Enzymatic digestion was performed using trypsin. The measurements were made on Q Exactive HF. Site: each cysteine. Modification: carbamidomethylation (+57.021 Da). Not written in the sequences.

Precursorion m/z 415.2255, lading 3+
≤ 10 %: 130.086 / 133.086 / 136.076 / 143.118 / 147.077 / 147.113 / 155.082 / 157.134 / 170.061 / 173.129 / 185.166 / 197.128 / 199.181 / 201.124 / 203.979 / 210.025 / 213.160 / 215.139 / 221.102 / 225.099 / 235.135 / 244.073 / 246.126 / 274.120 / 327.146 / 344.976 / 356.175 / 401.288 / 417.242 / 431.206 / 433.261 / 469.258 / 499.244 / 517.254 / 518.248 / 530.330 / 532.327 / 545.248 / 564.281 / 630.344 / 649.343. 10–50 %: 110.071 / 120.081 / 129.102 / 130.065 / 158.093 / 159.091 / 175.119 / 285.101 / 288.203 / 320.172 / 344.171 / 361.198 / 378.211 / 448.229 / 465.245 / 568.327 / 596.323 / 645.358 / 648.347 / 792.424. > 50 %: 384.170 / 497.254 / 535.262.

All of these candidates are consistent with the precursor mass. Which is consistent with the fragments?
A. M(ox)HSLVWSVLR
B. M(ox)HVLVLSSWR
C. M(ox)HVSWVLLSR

Final answer: B, M(ox)HVLVLSSWR. Tally of matched b and y ions: 3 for A, 9 for B and 3 for C.

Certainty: almost certain
Ion assignments: Imm-H (110.07) | y1-NH3 (158.09) | Imm-W (159.09) | internal LS-CO (173.13) | y1 (175.12) | internal VL-CO (185.17) | internal LS (201.12) | internal VL (213.16) | b2-CH4SO (221.10) | internal SW-CO (246.13) | internal SW (274.12) | b2 (285.10) | b3-CH4SO (320.17) | y2-NH3 (344.17) | a3 (356.18) | y2 (361.20) | b3 (384.17) | y3-NH3 (431.21) | y3 (448.23) | a4 (469.26) | b4 (497.25) | y4-H2O (517.25) | b5-CH4SO (532.33) | y4 (535.26) | a5 (568.33) | b5 (596.32) | y5 (648.35)